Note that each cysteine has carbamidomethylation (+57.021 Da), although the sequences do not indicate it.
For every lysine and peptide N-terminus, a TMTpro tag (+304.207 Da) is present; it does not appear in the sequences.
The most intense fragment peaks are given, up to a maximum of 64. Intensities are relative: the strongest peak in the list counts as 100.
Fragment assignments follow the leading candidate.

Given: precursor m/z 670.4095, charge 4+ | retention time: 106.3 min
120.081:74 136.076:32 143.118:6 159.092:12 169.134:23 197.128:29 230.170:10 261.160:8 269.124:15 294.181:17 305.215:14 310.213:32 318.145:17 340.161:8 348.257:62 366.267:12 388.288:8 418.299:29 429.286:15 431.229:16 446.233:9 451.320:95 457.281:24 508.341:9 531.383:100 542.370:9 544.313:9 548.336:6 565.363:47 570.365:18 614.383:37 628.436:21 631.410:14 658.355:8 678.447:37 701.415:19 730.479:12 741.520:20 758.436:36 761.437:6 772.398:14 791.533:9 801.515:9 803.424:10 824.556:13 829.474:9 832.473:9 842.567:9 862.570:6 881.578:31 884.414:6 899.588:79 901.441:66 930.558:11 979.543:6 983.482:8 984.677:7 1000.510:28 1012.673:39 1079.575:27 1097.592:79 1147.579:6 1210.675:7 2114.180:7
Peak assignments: y1+ +K at 451.320; y2+ +Y at 614.383; y3+ +S at 701.415; y4+ +G at 758.436; y5+ +A at 829.474; y8+ +PGN at 1097.592; y9+ +L at 1210.675; b1+ +I at 418.299; b2+ +L at 531.383; b3+ +P at 628.436; b4+ +L at 741.520; b5+ +T at 842.567; b6+ +G at 899.588; b7+ +I at 1012.673; y8-H2O+ at 1079.575; b5-H2O+ at 824.556; b6-H2O+ at 881.578; a7+ at 984.677; internal-PV-CO at 169.134; internal-PV at 197.128; internal-LF at 261.160; internal-PGN at 269.124; internal-IPV at 310.213; internal-PGNA at 340.161; internal-PVLF at 457.281; internal-PVLFL at 570.365; Imm-F at 120.081; Imm-Y at 136.076; tag ion at 305.215
Peptide matches:
1. ILPLTGIPVLFLPGNAGSYK	99%
Modified residues: only the fixed ones
Matched intensity: 64%
Species: Rattus norvegicus
Neutral mass: 2677.609 Da
Residues the ladder does not order: P8-F11, P13-N15

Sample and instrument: The sample under study is from Rattus norvegicus. Sample details: material: hippocampus; time: young adult (8 weeks old at start); tmt mix: ethanol gavage and water gavage rats; fraction: 12. The protease here was trypsin. Acquisition was done on Q Exactive HF.